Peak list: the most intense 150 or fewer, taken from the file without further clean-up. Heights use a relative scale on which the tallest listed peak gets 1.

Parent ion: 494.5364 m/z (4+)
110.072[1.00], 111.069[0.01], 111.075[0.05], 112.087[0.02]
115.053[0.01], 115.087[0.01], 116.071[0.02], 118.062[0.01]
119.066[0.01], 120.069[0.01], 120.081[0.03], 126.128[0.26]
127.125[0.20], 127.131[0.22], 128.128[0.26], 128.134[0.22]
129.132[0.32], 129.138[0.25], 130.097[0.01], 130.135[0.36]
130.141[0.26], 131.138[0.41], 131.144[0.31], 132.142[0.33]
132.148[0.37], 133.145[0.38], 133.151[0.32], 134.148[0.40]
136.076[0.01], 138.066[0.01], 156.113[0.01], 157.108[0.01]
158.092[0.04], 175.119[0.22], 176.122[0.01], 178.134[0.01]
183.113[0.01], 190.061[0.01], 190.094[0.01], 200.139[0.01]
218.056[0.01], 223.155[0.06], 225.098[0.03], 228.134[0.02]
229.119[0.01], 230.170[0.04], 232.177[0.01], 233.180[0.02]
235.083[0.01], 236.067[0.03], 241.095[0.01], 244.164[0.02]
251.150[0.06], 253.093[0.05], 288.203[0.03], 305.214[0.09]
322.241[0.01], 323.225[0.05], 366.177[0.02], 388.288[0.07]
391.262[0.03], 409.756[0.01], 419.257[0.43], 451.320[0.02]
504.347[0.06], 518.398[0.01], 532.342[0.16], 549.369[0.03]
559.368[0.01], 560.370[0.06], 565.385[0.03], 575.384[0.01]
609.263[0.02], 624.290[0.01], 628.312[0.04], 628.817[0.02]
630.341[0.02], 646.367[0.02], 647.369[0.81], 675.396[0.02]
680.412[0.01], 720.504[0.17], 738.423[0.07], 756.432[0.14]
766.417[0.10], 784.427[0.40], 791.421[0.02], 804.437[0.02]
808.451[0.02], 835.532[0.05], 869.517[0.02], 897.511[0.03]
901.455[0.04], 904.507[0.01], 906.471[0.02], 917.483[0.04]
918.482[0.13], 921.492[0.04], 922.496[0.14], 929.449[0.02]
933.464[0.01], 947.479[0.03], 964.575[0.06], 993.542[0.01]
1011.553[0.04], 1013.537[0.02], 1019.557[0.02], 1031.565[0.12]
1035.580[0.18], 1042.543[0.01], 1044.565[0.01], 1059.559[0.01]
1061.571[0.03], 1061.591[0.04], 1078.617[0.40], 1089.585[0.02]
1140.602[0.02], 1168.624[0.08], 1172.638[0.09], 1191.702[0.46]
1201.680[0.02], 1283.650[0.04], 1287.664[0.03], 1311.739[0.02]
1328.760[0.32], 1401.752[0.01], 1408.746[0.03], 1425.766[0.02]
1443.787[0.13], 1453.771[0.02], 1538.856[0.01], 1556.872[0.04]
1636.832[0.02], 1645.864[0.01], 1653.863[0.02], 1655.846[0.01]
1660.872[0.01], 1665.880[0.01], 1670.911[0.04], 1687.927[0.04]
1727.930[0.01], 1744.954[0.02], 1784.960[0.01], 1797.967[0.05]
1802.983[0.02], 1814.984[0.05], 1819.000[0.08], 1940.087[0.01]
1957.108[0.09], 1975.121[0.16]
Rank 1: (tmtpro)-NIDHLNEDK(tmtpro)LR (0.99)
Mods: a TMTpro tag on the N-terminus and a TMTpro tag on K9
Molecular formula: C73[13C]14H145N21[15N]4O26
Error: +1.1 ppm
Intensity explained: 81%
Cleavages seen: 10 of 10
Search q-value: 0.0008
Protein match: Troponin T, cardiac muscle isoform X1 (TNNT2, A0A9F2N9I6)
Location: 203-213
Organism: Python bivittatus
Precursor neutral mass: 1974.116 Da
Specificity: one end was not made by the enzyme
Annotation:
* 110.072 = immonium H
* 111.075 = immonium H M+1
* 112.087 = immonium R-17
* 126.128 = reporter
* 127.125 = reporter
* 127.131 = reporter
* 128.128 = reporter
* 128.134 = reporter
* 129.132 = reporter
* 129.138 = reporter
* 130.135 = reporter
* 130.141 = reporter
* 131.138 = reporter
* 131.144 = reporter
* 132.142 = reporter
* 132.148 = reporter
* 133.145 = reporter
* 133.151 = reporter
* 134.148 = reporter
* 157.108 = y1-18
* 158.092 = y1-17
* 175.119 = y1
* 176.122 = y1 M+1
* 200.139 = int. LN-28
* 223.155 = int. HL-28
* 225.098 = int. DH-28
* 228.134 = int. LN
* 229.119 = int. ID
* 251.150 = int. HL
* 253.093 = int. DH
* 288.203 = y2
* 305.214 = whole tag
* 366.177 = int. IDH
* 391.262 = a1
* 409.756 = y4-17^2+
* 419.257 = b1
* 504.347 = a2
* 532.342 = b2
* 628.312 = b8^2+
* 628.817 = b8^2+ M+1
* 630.341 = b3-17
* 647.369 = b3
* 720.504 = y3
* 756.432 = a4
* 766.417 = b4-18
* 784.427 = b4
* 791.421 = int. NEDK(tmtpro)
* 835.532 = y4
* 869.517 = a5
* 897.511 = b5
* 964.575 = y5
* 993.542 = b6-18
* 1011.553 = b6
* 1061.591 = y6-17
* 1078.617 = y6
* 1140.602 = b7
* 1191.702 = y7
* 1311.739 = y8-17
* 1328.760 = y8
* 1425.766 = y9-18
* 1443.787 = y9
* 1538.856 = y10-18
* 1556.872 = y10
* 1670.911 = b9-17
* 1687.927 = b9
* 1975.121 = precursor

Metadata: The sample derives from Python bivittatus. The sample: material: heart ventricle tissue; mixed: pooled feeding timepoints (TMT multiplex). Digestion: trypsin. Acquisition was done on Q Exactive HF-X. Fragment m/z values are singly charged equivalents where a charge could be assigned, and as recorded otherwise.